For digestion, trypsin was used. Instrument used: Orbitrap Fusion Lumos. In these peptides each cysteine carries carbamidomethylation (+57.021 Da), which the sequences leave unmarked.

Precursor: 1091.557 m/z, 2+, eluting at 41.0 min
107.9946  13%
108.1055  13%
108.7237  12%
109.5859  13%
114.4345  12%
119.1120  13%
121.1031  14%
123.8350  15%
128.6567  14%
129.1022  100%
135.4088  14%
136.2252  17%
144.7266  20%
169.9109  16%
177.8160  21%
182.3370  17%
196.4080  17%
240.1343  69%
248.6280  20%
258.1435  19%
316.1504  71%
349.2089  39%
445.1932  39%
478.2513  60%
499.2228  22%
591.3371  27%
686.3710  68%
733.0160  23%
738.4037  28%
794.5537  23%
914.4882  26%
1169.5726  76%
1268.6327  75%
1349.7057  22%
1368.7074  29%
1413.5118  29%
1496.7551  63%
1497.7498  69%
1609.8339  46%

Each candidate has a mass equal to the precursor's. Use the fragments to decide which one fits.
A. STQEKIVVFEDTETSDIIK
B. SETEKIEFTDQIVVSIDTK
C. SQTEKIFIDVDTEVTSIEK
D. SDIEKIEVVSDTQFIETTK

(D)

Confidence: 99%
Peak labels:
- 349.2089: y3
- 478.2513: y4
- 591.3371: y5
- 738.4037: y6
- 1169.5726: y10
- 1268.6327: y11
- 1496.7551: y13
- 1609.8339: y14
- 316.1504: b3
- 445.1932: b4
- 686.3710: b6
- 914.4882: b8
- 129.1022: y1-H2O
- 1349.7057: y12-H2O
- 240.1343: int. EK-H2O
- 258.1435: int. EK
- 1497.7498: y13 isotope